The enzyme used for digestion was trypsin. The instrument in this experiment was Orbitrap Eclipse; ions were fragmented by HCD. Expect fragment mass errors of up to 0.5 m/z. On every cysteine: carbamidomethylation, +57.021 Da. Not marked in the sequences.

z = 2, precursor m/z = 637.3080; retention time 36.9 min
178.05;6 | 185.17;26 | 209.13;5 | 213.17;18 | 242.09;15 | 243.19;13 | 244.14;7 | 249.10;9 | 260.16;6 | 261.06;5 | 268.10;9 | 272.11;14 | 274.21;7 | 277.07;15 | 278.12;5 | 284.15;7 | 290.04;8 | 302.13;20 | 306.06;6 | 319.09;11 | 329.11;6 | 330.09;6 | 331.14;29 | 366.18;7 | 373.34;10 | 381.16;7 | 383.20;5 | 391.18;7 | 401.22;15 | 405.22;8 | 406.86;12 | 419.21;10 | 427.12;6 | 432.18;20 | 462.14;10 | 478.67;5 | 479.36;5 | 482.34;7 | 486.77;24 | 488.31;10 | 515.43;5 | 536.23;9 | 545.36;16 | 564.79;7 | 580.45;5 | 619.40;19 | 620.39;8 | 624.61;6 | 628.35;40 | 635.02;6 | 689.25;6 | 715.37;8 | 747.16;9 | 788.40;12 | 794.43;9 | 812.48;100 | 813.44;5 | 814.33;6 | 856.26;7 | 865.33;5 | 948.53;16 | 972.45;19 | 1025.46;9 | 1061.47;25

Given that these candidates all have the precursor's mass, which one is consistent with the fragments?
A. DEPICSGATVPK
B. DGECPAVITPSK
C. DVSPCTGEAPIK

B, i.e. DGECPAVITPSK. Matching the b and y ions to the spectrum gives 3 for A, 10 for B and 5 for C.

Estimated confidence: very strong
Fragment ions:
331.14	y3
432.18	y4
545.36	y5
715.37	y7
812.48	y8
406.86	y8^2
972.45	y9
486.77	y9^2
302.13	b3
462.14	b4
794.43	y8-H2O
284.15	b3-H2O
274.21	a3
814.33	a8
628.35	precursor-H2O^2
813.44	y8 isotope